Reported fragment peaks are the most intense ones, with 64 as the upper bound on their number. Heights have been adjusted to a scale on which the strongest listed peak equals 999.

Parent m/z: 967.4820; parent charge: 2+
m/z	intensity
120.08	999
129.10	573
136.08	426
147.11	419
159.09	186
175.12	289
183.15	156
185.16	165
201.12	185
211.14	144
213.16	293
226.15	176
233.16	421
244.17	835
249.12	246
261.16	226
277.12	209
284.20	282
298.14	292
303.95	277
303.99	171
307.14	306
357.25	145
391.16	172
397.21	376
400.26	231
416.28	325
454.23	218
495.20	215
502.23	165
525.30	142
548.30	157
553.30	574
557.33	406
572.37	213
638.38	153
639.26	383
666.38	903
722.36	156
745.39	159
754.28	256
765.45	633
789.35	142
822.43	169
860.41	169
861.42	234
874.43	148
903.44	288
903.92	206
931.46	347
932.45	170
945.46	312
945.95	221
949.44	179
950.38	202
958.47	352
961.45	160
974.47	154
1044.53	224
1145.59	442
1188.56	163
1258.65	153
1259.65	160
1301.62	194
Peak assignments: 147.11 -> y1, 244.17 -> y2, 357.25 -> y3, 745.39 -> y6, 860.41 -> y7, 931.46 -> y8, 1044.53 -> y9, 1145.59 -> y10, 1258.65 -> y11, 261.16 -> b2, 129.10 -> y1-H2O, 226.15 -> y2-H2O, 233.16 -> a2, 958.47 -> precursor-H2O 2+, 502.23 -> internal C(cam)N(deam)LL, 120.08 -> imm. F, 1259.65 -> y11 iso1
Call: FLDGNELTLADC(cam)N(deam)LLPK, 95%
Mods: carbamidomethylation on C12 and deamidation on N13
Precursor mass error: -0.4 ppm
Explained intensity: 33%
Bond coverage: 10 of 16
From protein: Chloride intracellular channel protein 1 (CLIC1, O00299)
Taxon: Homo sapiens
Neutral mass: 1932.949 Da
Order not fixed by the main ion series: F1-L2, D3-E6, C12-L14

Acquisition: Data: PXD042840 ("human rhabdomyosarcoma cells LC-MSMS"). Sample source (organism): Homo sapiens. Sample details: run type: blank. Digestion protease: trypsin. Which instrument and fragmentation? Q Exactive HF and HCD.